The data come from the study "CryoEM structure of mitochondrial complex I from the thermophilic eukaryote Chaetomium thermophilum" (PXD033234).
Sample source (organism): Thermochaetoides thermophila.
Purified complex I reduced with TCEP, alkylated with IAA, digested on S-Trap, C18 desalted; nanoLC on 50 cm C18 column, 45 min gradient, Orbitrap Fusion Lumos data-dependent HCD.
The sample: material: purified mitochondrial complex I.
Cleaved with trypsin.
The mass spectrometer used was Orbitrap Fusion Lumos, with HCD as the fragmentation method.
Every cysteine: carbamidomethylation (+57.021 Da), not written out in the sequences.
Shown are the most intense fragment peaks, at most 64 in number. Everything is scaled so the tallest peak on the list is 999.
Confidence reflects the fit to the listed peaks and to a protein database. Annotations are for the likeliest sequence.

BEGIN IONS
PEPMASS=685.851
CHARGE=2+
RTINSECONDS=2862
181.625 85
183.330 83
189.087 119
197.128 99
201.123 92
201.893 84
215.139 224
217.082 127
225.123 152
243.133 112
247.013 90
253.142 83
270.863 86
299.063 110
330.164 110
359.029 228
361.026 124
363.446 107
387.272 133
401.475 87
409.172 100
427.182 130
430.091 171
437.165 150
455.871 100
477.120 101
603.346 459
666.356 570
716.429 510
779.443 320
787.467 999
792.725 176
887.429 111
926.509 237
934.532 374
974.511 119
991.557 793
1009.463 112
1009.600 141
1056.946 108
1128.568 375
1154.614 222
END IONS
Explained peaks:
387.272	y3 +IVR
603.346	y5 +TD
716.429	y6 +I
787.467	y7 +A
934.532	y8 +F
991.557	y9 +G
1154.614	y10 +Y
217.082	b2 +DT
437.165	b4 +YG
189.087	a2
409.172	a4
197.128	int(IT-H2O)
215.139	int(IT)
330.164	int(ITD)
Possible sequences:
1. DTYGFAITDIVR, probability 99%
Mods: none
Molecular formula: C62H95N15O20
Intensity explained: 51%
Bond coverage: 7 of 11
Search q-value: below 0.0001
From protein: Fatty acid synthase subunit beta (CTHT_0037750, G0S867)
Protein positions: 1731-1742
Protein's organism: Chaetomium thermophilum
Measured neutral mass: 1369.687 Da